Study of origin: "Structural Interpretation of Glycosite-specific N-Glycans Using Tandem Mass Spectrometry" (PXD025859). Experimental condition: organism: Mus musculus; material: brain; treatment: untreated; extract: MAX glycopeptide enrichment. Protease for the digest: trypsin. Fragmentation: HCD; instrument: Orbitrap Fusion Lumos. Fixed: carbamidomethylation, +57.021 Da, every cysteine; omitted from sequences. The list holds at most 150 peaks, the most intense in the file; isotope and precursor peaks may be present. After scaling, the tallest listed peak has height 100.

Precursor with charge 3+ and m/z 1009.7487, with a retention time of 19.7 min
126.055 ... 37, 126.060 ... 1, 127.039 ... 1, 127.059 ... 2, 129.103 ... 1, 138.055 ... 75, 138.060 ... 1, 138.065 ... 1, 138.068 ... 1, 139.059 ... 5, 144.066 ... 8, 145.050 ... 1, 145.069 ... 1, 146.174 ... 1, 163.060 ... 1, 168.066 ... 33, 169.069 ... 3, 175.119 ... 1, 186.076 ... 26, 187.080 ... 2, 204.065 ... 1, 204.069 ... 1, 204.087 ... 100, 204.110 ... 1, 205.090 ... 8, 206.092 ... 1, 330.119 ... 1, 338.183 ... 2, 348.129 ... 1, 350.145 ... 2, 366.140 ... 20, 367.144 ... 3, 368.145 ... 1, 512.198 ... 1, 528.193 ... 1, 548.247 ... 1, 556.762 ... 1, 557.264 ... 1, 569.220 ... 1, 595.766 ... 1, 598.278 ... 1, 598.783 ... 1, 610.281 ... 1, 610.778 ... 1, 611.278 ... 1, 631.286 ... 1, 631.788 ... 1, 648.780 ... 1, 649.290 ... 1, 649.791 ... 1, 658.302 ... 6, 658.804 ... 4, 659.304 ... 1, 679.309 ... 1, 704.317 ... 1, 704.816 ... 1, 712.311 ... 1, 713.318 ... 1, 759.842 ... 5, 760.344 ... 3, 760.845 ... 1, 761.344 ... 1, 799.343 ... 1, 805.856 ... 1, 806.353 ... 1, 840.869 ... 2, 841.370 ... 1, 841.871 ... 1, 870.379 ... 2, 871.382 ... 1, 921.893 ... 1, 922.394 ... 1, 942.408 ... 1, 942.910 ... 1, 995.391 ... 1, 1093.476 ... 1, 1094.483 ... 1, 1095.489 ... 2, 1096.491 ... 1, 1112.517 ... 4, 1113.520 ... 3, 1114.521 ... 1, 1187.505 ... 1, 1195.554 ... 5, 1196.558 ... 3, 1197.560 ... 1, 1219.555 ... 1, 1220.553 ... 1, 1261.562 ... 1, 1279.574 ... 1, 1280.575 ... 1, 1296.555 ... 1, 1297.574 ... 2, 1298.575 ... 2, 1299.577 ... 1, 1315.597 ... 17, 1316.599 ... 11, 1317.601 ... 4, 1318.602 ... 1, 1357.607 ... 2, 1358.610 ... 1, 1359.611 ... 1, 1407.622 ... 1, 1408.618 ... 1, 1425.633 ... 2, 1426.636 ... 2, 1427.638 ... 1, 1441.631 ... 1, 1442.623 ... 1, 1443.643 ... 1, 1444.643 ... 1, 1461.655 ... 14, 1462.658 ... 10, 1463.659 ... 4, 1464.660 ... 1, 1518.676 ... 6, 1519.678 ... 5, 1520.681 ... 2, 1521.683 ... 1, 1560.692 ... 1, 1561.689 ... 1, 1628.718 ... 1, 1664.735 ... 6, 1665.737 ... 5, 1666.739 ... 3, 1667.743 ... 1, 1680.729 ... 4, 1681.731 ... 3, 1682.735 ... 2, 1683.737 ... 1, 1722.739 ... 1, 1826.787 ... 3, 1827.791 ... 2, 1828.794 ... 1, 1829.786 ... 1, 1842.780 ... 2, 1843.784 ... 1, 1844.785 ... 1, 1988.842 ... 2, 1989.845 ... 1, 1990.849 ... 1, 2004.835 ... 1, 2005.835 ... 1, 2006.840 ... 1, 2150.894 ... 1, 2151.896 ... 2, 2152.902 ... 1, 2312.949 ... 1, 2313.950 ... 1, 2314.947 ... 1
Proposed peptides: {"KNASNMEYR with an N-glycan of about 1915 Da, composition not settled": "90%"}
Neutral mass: 3026.224 Da
Peak annotations: HexNAc fragment (138.055) | HexNAc fragment (144.066) | HexNAc fragment isotope (145.069) | HexNAc-2H2O (168.066) | HexNAc-2H2O isotope (169.069) | HexNAc-H2O (186.076) | HexNAc-H2O isotope (187.080) | HexNAc (204.087) | HexNAc isotope (205.090) | HexNAc 2nd isotope (206.092) | y2 (338.183) | HexHexNAc (366.140) | HexHexNAc isotope (367.144) | HexHexNAc 2nd isotope (368.145) | Hex2HexNAc (528.193) | Y0 2+ (556.762) | Y0 2+ isotope (557.264) | Y1 2+ (658.302) | Y1 2+ isotope (658.804) | Y1 2+ 2nd isotope (659.304) | Y2 2+ (759.842) | Y2 2+ isotope (760.344) | Y2 2+ 2nd isotope (760.845) | Y2 2+ 3rd isotope (761.344) | y6 (799.343) | Y3 2+ (840.869) | Y3 2+ isotope (841.370) | Y3 2+ 2nd isotope (841.871) | y7 (870.379) | y7 isotope (871.382) | Y0 (1112.517) | Y0 isotope (1113.520) | Y0 2nd isotope (1114.521) | Y1 (1315.597) | Y1 isotope (1316.599) | Y1 2nd isotope (1317.601) | Y1 3rd isotope (1318.602) | Y1+Fuc (1461.655) | Y1+Fuc isotope (1462.658) | Y1+Fuc 2nd isotope (1463.659) | Y1+Fuc 3rd isotope (1464.660) | Y2 (1518.676) | Y2 isotope (1519.678) | Y2 2nd isotope (1520.681) | Y2 3rd isotope (1521.683) | Y2+Fuc (1664.735) | Y2+Fuc isotope (1665.737) | Y2+Fuc 2nd isotope (1666.739) | Y2+Fuc 3rd isotope (1667.743) | Y3 (1680.729) | Y3 isotope (1681.731) | Y3 2nd isotope (1682.735) | Y3 3rd isotope (1683.737) | Y4 (1842.780) | Y4 isotope (1843.784) | Y4 2nd isotope (1844.785) | Y5 (2004.835) | Y5 isotope (2005.835) | Y5 2nd isotope (2006.840)